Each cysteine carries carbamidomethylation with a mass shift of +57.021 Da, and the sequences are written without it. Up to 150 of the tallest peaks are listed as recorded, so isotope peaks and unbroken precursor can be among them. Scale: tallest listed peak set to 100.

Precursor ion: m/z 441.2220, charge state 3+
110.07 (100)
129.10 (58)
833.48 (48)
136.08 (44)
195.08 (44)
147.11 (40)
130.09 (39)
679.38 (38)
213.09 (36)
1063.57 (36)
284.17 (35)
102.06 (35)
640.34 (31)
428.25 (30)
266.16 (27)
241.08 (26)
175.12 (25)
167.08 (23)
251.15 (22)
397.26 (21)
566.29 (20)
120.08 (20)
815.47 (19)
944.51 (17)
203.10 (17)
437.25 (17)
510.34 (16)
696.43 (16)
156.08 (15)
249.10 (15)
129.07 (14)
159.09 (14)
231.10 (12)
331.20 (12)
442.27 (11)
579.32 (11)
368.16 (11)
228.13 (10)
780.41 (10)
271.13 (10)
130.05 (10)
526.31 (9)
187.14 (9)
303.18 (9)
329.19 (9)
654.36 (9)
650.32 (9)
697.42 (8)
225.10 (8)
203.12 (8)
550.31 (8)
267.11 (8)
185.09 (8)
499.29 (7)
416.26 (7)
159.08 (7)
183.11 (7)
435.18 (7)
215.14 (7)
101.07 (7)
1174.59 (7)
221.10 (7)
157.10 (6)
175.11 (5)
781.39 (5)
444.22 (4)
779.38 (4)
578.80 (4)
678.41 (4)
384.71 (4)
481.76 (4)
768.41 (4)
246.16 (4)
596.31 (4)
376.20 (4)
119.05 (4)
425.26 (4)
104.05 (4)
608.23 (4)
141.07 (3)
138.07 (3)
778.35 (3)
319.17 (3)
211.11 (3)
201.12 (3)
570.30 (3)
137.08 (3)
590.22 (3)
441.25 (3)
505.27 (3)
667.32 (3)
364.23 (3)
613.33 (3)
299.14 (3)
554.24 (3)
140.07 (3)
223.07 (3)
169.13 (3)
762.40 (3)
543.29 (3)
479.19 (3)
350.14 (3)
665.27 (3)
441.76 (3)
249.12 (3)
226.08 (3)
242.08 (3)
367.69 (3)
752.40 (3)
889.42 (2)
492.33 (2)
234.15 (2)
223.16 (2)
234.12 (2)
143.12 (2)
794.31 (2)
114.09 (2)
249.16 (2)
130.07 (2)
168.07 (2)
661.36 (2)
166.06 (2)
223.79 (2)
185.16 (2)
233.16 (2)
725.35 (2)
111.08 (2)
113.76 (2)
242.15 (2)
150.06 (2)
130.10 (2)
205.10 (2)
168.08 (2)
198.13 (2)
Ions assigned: y1 +K (147.11) | y2 +H (284.17) | y3 +L (397.26) | y4 +L (510.34) | y5 +W (696.43) | y6 +H (833.48) | y7^2 +E (481.76) | y8 +T (1063.57) | y1-H2O (129.10) | y1-NH3 (130.09) | y2-H2O (266.16) | y4-H2O (492.33) | y7-H2O (944.51) | y9-H2O (1174.59) | b2-H2O (241.08) | b5-H2O (608.23) | b6-H2O (794.31) | a1 (102.06) | a2 (231.10) | TEH-H2O internal (350.14) | LLH internal (364.23) | TEH internal (368.16) | HWLL internal (550.31) | TEHW internal (554.24) | H immonium (110.07) | W immonium (159.09) | H immonium isotope (111.08) | b2-H2O isotope (242.08)
Best match: EETEHWLLHK (99%)
Mods: none
Molecular formula: C60H88N16O18
Monoisotopic mass: 1320.6463 Da
Bonds covered: 8 of 9
Source protein: Glycylpeptide N-tetradecanoyltransferase (SMACR_07452, A0A8S8ZCQ8)
Residues: 414-423
Organism: Sordaria macrospora
Precursor neutral mass: 1320.644 Da

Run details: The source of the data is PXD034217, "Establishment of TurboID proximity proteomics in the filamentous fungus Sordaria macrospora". Taxon: Sordaria macrospora. Sample conditions: material: mycelium; medium: Sordaria Westergaard's medium with 50 nM biotin and 40 mg/L arginine; time: 4 days growth; treatment: biotin boost 10 µM, 30 min; extract: biotin affinity purification (Strep-Tactin). Protease for the digest: trypsin. Analysis was carried out on Q Exactive HF. Processing: isotope clusters collapsed and converted to charge 1; other peaks left as measured.